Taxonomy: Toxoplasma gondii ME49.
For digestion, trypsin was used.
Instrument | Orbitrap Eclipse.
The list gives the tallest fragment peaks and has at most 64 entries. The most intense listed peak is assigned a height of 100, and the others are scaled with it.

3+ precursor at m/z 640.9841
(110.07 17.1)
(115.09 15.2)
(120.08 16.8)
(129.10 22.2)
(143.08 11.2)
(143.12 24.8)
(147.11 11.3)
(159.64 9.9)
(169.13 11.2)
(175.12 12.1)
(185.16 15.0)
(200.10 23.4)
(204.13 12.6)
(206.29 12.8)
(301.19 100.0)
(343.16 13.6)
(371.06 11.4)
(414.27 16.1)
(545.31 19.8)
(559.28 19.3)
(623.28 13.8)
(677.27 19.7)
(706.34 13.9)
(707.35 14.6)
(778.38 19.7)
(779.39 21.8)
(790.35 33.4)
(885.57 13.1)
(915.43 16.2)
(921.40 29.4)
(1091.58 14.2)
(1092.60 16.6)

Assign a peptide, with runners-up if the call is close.
1. FYHNDLMLDNIMIPGK (very strong, 99%)

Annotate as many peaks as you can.
immonium H 110.07 | immonium F 120.08 | y1-H2O 129.10 | y1 147.11 | y2 204.13 | y3 301.19 | internal-NDL 343.16 | y4 414.27 | y5 545.31 | b5 677.27 | b6 790.35 | b7 921.40

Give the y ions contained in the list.
y1, y2, y3, y4 and y5.